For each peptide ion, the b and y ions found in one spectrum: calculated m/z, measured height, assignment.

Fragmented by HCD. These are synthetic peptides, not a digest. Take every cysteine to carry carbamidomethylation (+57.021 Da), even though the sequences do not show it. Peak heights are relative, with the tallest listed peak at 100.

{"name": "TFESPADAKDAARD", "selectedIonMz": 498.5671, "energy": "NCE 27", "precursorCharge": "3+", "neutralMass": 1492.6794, "peakList": {"134.045": [4, "y1"], "249.123": [23, "b2"], "373.693": [10, "y7^2+"], "378.166": [2, "b3"], "431.207": [1, "y8^2+"], "432.220": [5, "y4"], "466.725": [2, "y9^2+"], "515.252": [43, "y10^2+"], "547.247": [7, "y5"], "558.768": [42, "y11^2+"], "623.289": [100, "y12^2+"], "675.342": [3, "y6"], "696.823": [16, "y13^2+"], "746.379": [4, "y7"], "861.406": [3, "y8"], "932.443": [2, "y9"], "1029.496": [3, "y10"]}}

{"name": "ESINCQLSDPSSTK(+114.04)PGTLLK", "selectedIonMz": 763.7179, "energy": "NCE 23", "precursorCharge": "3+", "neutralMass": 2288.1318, "peakList": {"147.113": [3, "y1"], "217.082": [7, "b2"], "260.197": [3, "y2"], "314.705": [1, "y6^2+"], "330.166": [3, "b3"], "373.281": [2, "y3"], "435.774": [4, "y7^2+"], "444.209": [7, "b4"], "486.298": [6, "y8^2+"], "529.814": [7, "y9^2+"], "573.330": [3, "y10^2+"], "604.240": [7, "b5"], "621.856": [100, "y11^2+"], "628.403": [49, "y6"], "679.370": [23, "y12^2+"], "722.886": [56, "y13^2+"], "779.428": [38, "y14^2+"], "831.375": [4, "b14^2+"], "843.457": [26, "y15^2+"], "845.382": [5, "b7"], "870.541": [5, "y7"], "923.472": [38, "y16^2+"], "932.414": [2, "b8"], "971.588": [3, "y8"], "980.494": [47, "y17^2+"], "1037.036": [7, "y18^2+"], "1047.441": [12, "b9"], "1058.620": [5, "y9"], "1080.552": [2, "y19^2+"], "1145.652": [2, "y10"], "1231.526": [1, "b11"], "1242.705": [10, "y11"], "1357.732": [3, "y12"], "1444.764": [3, "y13"], "1557.848": [1, "y14"]}}

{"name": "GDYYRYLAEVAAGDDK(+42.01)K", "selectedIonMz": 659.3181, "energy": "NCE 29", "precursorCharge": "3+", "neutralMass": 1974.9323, "peakList": {"147.113": [8, "y1"], "159.113": [10, "y2^2+"], "317.218": [31, "y2"], "336.119": [2, "b3"], "338.169": [6, "y6^2+"], "373.688": [2, "y7^2+"], "432.245": [14, "y3"], "466.219": [4, "b7^2+"], "487.743": [5, "y9^2+"], "501.738": [11, "b8^2+"], "547.272": [12, "y4"], "566.259": [34, "b9^2+"], "604.294": [90, "y5"], "615.793": [8, "b10^2+"], "651.312": [2, "b11^2+"], "655.283": [6, "b5"], "675.331": [91, "y6"], "746.368": [83, "y7"], "818.347": [4, "b6"], "820.918": [2, "y14^2+"], "845.436": [15, "y8"], "902.449": [5, "y15^2+"], "931.431": [21, "b7"], "974.479": [10, "y9"], "1002.468": [30, "b8"], "1045.516": [4, "y10"], "1131.510": [100, "b9"], "1230.579": [15, "b10"], "1301.616": [6, "b11"]}}

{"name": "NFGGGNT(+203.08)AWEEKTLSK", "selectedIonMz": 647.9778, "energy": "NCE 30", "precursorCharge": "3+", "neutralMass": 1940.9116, "peakList": {"147.113": [22, "y1"], "234.145": [41, "y2"], "262.119": [100, "b2"], "319.140": [23, "b3"], "347.229": [20, "y3"], "376.162": [3, "b4"], "433.183": [4, "b5"], "448.277": [33, "y4"], "510.772": [7, "y8^2+"], "546.290": [7, "y9^2+"], "547.226": [4, "b6"], "576.372": [24, "y5"], "705.414": [28, "y6"], "834.457": [46, "y7"], "840.907": [8, "y14^2+"], "1020.536": [62, "y8"], "1091.573": [43, "y9"]}}

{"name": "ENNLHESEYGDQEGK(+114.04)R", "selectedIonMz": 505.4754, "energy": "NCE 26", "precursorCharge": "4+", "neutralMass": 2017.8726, "peakList": {"175.119": [11, "y1"], "209.132": [3, "y2^2+"], "237.643": [5, "y3^2+"], "244.093": [9, "b2"], "301.814": [1, "y7^3+"], "302.164": [5, "y4^2+"], "304.643": [1, "b5^2+"], "356.169": [16, "y8^3+"], "358.136": [2, "b3"], "366.193": [15, "y5^2+"], "417.257": [15, "y2"], "423.707": [29, "y6^2+"], "452.218": [76, "y7^2+"], "471.220": [1, "b4"], "474.278": [100, "y3"], "477.202": [7, "b8^2+"], "516.894": [23, "y12^3+"], "533.749": [93, "y8^2+"], "554.589": [17, "y13^3+"], "558.733": [4, "b9^2+"], "587.244": [14, "b10^2+"], "592.603": [25, "y14^3+"], "598.271": [9, "y9^2+"], "603.321": [75, "y4"], "608.279": [3, "b5"], "615.594": [2, "b15^3+"], "630.617": [8, "y15^3+"], "641.787": [6, "y10^2+"], "644.757": [13, "b11^2+"], "706.308": [6, "y11^2+"], "708.787": [6, "b12^2+"], "731.379": [13, "y5"], "737.321": [2, "b6"], "773.308": [3, "b13^2+"], "774.837": [5, "y12^2+"], "824.353": [3, "b7"], "831.379": [2, "y13^2+"], "846.406": [7, "y6"], "903.428": [10, "y7"], "953.396": [10, "b8"], "1116.459": [2, "b9"], "1173.481": [1, "b10"], "1288.508": [1, "b11"]}}

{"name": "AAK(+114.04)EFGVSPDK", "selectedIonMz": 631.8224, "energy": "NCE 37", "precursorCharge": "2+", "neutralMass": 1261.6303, "peakList": {"143.081": [7, "b2"], "147.113": [18, "y1"], "262.140": [22, "y2"], "359.193": [100, "y3"], "385.219": [38, "b3"], "446.225": [72, "y4"], "514.262": [8, "b4"], "545.293": [6, "y5"], "560.785": [6, "y9^2+"], "596.304": [2, "y10^2+"], "602.314": [33, "y6"], "661.330": [2, "b5"], "718.352": [1, "b6"], "749.383": [48, "y7"], "817.420": [1, "b7"], "878.425": [39, "y8"], "1120.563": [6, "y9"]}}

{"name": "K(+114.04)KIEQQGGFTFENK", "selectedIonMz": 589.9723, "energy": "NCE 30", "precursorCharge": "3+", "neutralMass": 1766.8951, "peakList": {"147.113": [27, "y1"], "261.156": [47, "y2"], "319.661": [4, "y5^2+"], "371.216": [19, "b5^2+"], "390.198": [21, "y3"], "393.195": [7, "y6^2+"], "435.246": [12, "b6^2+"], "463.756": [3, "b7^2+"], "484.324": [5, "b3"], "537.267": [45, "y4"], "565.801": [4, "b9^2+"], "613.367": [19, "b4"], "638.314": [75, "y5"], "741.425": [28, "b5"], "754.381": [4, "b12^2+"], "763.386": [4, "y13^2+"], "785.383": [27, "y6"], "842.404": [43, "y7"], "869.484": [6, "b6"], "899.426": [100, "y8"], "983.527": [10, "b8"], "1027.484": [11, "y9"]}}

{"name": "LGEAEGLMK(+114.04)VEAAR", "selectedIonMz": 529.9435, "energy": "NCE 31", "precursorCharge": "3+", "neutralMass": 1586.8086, "peakList": {"171.113": [48, "b2"], "175.119": [17, "y1"], "246.156": [11, "y2"], "300.155": [26, "b3"], "317.193": [39, "y3"], "371.193": [11, "b4"], "394.225": [21, "y6^2+"], "446.236": [75, "y4"], "459.745": [25, "y7^2+"], "500.235": [4, "b5"], "516.287": [11, "y8^2+"], "544.798": [18, "y9^2+"], "545.304": [100, "y5"], "557.257": [10, "b6"], "609.319": [13, "y10^2+"], "636.319": [5, "b11^2+"], "644.838": [29, "y11^2+"], "670.341": [7, "b7"], "671.837": [6, "b12^2+"], "709.359": [28, "y12^2+"], "737.870": [54, "y13^2+"], "787.442": [49, "y6"], "918.483": [49, "y7"], "1031.567": [10, "y8"], "1088.588": [27, "y9"], "1217.631": [6, "y10"]}}

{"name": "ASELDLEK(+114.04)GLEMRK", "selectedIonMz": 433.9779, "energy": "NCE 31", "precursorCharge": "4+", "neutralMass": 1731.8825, "peakList": {"147.113": [13, "y1"], "159.076": [20, "b2"], "217.631": [4, "y3^2+"], "288.119": [6, "b3"], "303.214": [7, "y2"], "338.694": [3, "y5^2+"], "367.205": [16, "y6^2+"], "401.203": [3, "b4"], "406.561": [7, "y9^3+"], "434.254": [56, "y3"], "488.274": [52, "y7^2+"], "516.230": [6, "b5"], "552.795": [40, "y8^2+"], "563.297": [45, "y4"], "609.337": [63, "y9^2+"], "629.314": [6, "b6"], "666.851": [100, "y10^2+"], "676.381": [12, "y5"], "723.393": [84, "y11^2+"], "733.403": [73, "y6"], "787.914": [7, "y12^2+"], "975.540": [15, "y7"], "1104.583": [8, "y8"]}}

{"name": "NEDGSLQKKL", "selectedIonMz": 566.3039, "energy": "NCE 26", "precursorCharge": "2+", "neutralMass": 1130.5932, "peakList": {"132.102": [4, "y1"], "244.093": [59, "b2"], "260.197": [28, "y2"], "359.120": [26, "b3"], "387.248": [4, "y7^2+"], "388.292": [22, "y3"], "444.761": [23, "y8^2+"], "500.757": [29, "b9^2+"], "509.282": [40, "y9^2+"], "516.350": [8, "y4"], "629.434": [8, "y5"], "716.466": [9, "y6"], "744.316": [11, "b7"], "773.488": [58, "y7"], "872.411": [8, "b8"], "888.515": [100, "y8"], "1017.557": [6, "y9"]}}

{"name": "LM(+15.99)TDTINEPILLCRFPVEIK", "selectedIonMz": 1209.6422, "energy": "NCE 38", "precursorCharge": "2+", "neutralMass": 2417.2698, "peakList": {"147.113": [26, "y1"], "260.197": [31, "y2"], "261.127": [79, "b2"], "362.174": [24, "b3"], "389.239": [20, "y3"], "477.201": [26, "b4"], "578.249": [23, "b5"], "585.361": [42, "y5"], "732.429": [6, "y6"], "742.937": [8, "y12^2+"], "888.530": [9, "y7"], "1015.526": [9, "b17^2+"], "1048.561": [36, "y8"], "1161.645": [37, "y9"], "1274.729": [29, "y10"], "1484.866": [100, "y12"], "1613.908": [8, "y13"]}}

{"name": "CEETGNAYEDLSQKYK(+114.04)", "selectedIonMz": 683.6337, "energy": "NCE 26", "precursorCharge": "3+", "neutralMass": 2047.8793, "peakList": {"261.156": [29, "y1"], "290.081": [22, "b2"], "340.690": [2, "y4^2+"], "384.206": [10, "y5^2+"], "419.123": [16, "b3"], "424.219": [25, "y2"], "440.748": [5, "y6^2+"], "498.261": [5, "y7^2+"], "520.171": [9, "b4"], "552.314": [30, "y3"], "562.783": [7, "y8^2+"], "577.192": [5, "b5"], "644.314": [8, "y9^2+"], "680.373": [28, "y4"], "691.235": [22, "b6"], "736.854": [3, "y11^2+"], "762.272": [73, "b7"], "765.365": [11, "y12^2+"], "767.405": [100, "y5"], "815.889": [10, "y13^2+"], "880.489": [20, "y6"], "894.873": [6, "b15^2+"], "925.336": [12, "b8"], "995.516": [42, "y7"], "1054.378": [4, "b9"], "1124.558": [32, "y8"], "1169.405": [32, "b10"], "1287.622": [5, "y9"]}}

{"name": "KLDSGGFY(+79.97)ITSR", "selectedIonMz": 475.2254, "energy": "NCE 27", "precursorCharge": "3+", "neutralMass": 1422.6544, "peakList": {"175.119": [6, "y1"], "182.103": [2, "y3^2+"], "238.645": [7, "y4^2+"], "262.151": [22, "y2"], "357.213": [4, "b3"], "363.199": [100, "y3"], "433.694": [26, "y6^2+"], "444.245": [2, "b4"], "462.205": [3, "y7^2+"], "474.697": [5, "b8^2+"], "476.283": [68, "y4"], "501.267": [5, "b5"], "558.288": [51, "b6"], "581.763": [3, "b10^2+"], "705.357": [67, "b7"], "719.312": [66, "y5"], "866.381": [2, "y6"], "948.386": [33, "b8"], "1061.470": [2, "b9"]}}